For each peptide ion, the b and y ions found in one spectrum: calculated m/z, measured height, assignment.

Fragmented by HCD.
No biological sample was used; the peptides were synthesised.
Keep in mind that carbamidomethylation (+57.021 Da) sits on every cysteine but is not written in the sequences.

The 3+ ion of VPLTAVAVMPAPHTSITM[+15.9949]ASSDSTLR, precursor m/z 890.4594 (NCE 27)
<pre>
• m/z 175.12 | height 63 | label y1
• m/z 197.13 | height 322 | label b2
• m/z 310.21 | height 169 | label b3
• m/z 411.26 | height 166 | label b4
• m/z 476.28 | height 152 | label y4
• m/z 482.30 | height 539 | label b5
• m/z 581.37 | height 283 | label b6
• m/z 642.86 | height 66 | label b13(2+)
• m/z 652.40 | height 343 | label b7
• m/z 678.34 | height 32 | label y6
• m/z 693.38 | height 83 | label b14(2+)
• m/z 736.90 | height 24 | label b15(2+)
• m/z 751.47 | height 184 | label b8
• m/z 761.86 | height 36 | label y14(2+)
• m/z 765.37 | height 79 | label y7
• m/z 810.39 | height 543 | label y15(2+)
• m/z 836.41 | height 108 | label y8
• m/z 845.91 | height 59 | label y16(2+)
• m/z 882.51 | height 163 | label b9
• m/z 894.43 | height 1000 | label y17(2+)
• m/z 959.95 | height 548 | label y18(2+)
• m/z 983.45 | height 48 | label y9
• m/z 1009.49 | height 431 | label y19(2+)
• m/z 1045.01 | height 756 | label y20(2+)
• m/z 1084.49 | height 188 | label y10
• m/z 1094.54 | height 446 | label y21(2+)
• m/z 1130.06 | height 280 | label y22(2+)
• m/z 1180.58 | height 368 | label y23(2+)
• m/z 1197.58 | height 57 | label y11
• m/z 1237.12 | height 171 | label y24(2+)
• m/z 1284.61 | height 139 | label y12
• m/z 1285.65 | height 89 | label y25(2+)
• m/z 1385.66 | height 123 | label y13
• m/z 1522.72 | height 29 | label y14
• m/z 1619.77 | height 57 | label y15
• m/z 1787.86 | height 74 | label y17
</pre>

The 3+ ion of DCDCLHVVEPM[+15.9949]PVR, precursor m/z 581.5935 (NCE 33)
<pre>
• m/z 175.12 | height 401 | label y1
• m/z 186.12 | height 51 | label y3(2+)
• m/z 259.64 | height 33 | label y4(2+)
• m/z 274.19 | height 44 | label y2
• m/z 276.06 | height 438 | label b2
• m/z 308.17 | height 763 | label y5(2+)
• m/z 371.24 | height 1000 | label y3
• m/z 391.09 | height 85 | label b3
• m/z 401.14 | height 183 | label b6(2+)
• m/z 450.67 | height 106 | label b7(2+)
• m/z 500.20 | height 35 | label b8(2+)
• m/z 518.28 | height 122 | label y4
• m/z 540.29 | height 239 | label y9(2+)
• m/z 551.12 | height 38 | label b4
• m/z 615.33 | height 864 | label y5
• m/z 664.21 | height 34 | label b5
• m/z 676.84 | height 106 | label y11(2+)
• m/z 734.36 | height 493 | label y12(2+)
• m/z 744.37 | height 222 | label y6
• m/z 801.27 | height 286 | label b6
• m/z 843.44 | height 462 | label y7
• m/z 900.33 | height 208 | label b7
• m/z 942.51 | height 154 | label y8
• m/z 999.40 | height 107 | label b8
• m/z 1079.57 | height 59 | label y9
• m/z 1128.44 | height 132 | label b9
</pre>

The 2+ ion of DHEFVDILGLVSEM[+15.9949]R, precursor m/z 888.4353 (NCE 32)
<pre>
• m/z 175.12 | height 126 | label y1
• m/z 253.09 | height 1000 | label b2
• m/z 322.15 | height 100 | label y2
• m/z 382.14 | height 872 | label b3
• m/z 529.20 | height 382 | label b4
• m/z 538.23 | height 89 | label y4
• m/z 628.27 | height 175 | label b5
• m/z 743.30 | height 219 | label b6
• m/z 807.40 | height 320 | label y7
• m/z 920.49 | height 224 | label y8
• m/z 1026.49 | height 70 | label b9
• m/z 1033.57 | height 112 | label y9
• m/z 1139.57 | height 60 | label b10
• m/z 1148.60 | height 287 | label y10
• m/z 1247.67 | height 117 | label y11
• m/z 1394.73 | height 193 | label y12
• m/z 1523.78 | height 112 | label y13
</pre>

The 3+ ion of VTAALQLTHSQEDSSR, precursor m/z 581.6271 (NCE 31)
<pre>
• m/z 175.12 | height 217 | label y1
• m/z 201.12 | height 432 | label b2
• m/z 272.16 | height 45 | label b3
• m/z 343.20 | height 84 | label b4
• m/z 349.18 | height 127 | label y3
• m/z 464.21 | height 101 | label y4
• m/z 473.20 | height 130 | label y8(2+)
• m/z 523.73 | height 124 | label y9(2+)
• m/z 580.27 | height 221 | label y10(2+)
• m/z 644.30 | height 269 | label y11(2+)
• m/z 700.84 | height 403 | label y12(2+)
• m/z 721.31 | height 67 | label y6
• m/z 736.36 | height 508 | label y13(2+)
• m/z 771.88 | height 1000 | label y14(2+)
• m/z 808.34 | height 217 | label y7
• m/z 822.40 | height 444 | label y15(2+)
• m/z 945.40 | height 177 | label y8
• m/z 1046.45 | height 164 | label y9
• m/z 1159.53 | height 141 | label y10
</pre>

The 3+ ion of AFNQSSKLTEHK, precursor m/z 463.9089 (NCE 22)
<pre>
• m/z 147.11 | height 11 | label y1
• m/z 219.11 | height 118 | label b2
• m/z 257.63 | height 4 | label y4(2+)
• m/z 284.17 | height 22 | label y2
• m/z 314.18 | height 6 | label y5(2+)
• m/z 333.16 | height 9 | label b3
• m/z 378.22 | height 4 | label y6(2+)
• m/z 382.19 | height 4 | label b7(2+)
• m/z 413.21 | height 6 | label y3
• m/z 421.74 | height 10 | label y7(2+)
• m/z 438.73 | height 2 | label b8(2+)
• m/z 461.21 | height 6 | label b4
• m/z 465.26 | height 49 | label y8(2+)
• m/z 489.26 | height 4 | label b9(2+)
• m/z 514.26 | height 21 | label y4
• m/z 529.29 | height 59 | label y9(2+)
• m/z 548.25 | height 3 | label b5
• m/z 553.78 | height 3 | label b10(2+)
• m/z 586.31 | height 1000 | label y10(2+)
• m/z 622.31 | height 10 | label b11(2+)
• m/z 627.35 | height 15 | label y5
• m/z 635.28 | height 2 | label b6
• m/z 659.84 | height 201 | label y11(2+)
• m/z 763.37 | height 6 | label b7
• m/z 842.47 | height 4 | label y7
• m/z 876.46 | height 2 | label b8
• m/z 929.51 | height 12 | label y8
• m/z 1106.55 | height 2 | label b10
</pre>

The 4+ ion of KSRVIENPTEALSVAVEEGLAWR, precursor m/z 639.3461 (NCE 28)
<pre>
• m/z 175.12 | height 232 | label y1
• m/z 357.22 | height 27 | label b6(2+)
• m/z 361.20 | height 300 | label y2
• m/z 409.22 | height 51 | label b11(3+)
• m/z 414.24 | height 32 | label b7(2+)
• m/z 432.24 | height 511 | label y3
• m/z 446.92 | height 36 | label b12(3+)
• m/z 475.93 | height 76 | label b13(3+)
• m/z 480.25 | height 33 | label y8(2+)
• m/z 513.29 | height 66 | label b9(2+)
• m/z 532.63 | height 91 | label b15(3+)
• m/z 545.32 | height 227 | label y4
• m/z 577.81 | height 266 | label b10(2+)
• m/z 602.34 | height 1000 | label y5
• m/z 613.33 | height 623 | label b11(2+)
• m/z 669.87 | height 390 | label b12(2+)
• m/z 713.39 | height 778 | label b13(2+)
• m/z 731.38 | height 842 | label y6
• m/z 762.92 | height 321 | label b14(2+)
• m/z 765.40 | height 43 | label y14(2+)
• m/z 798.44 | height 747 | label b15(2+)
• m/z 827.47 | height 107 | label b7
• m/z 847.98 | height 154 | label b16(2+)
• m/z 860.43 | height 937 | label y7
• m/z 912.50 | height 73 | label b17(2+)
• m/z 959.49 | height 374 | label y8
• m/z 1005.53 | height 70 | label b19(2+)
• m/z 1030.53 | height 224 | label y9
</pre>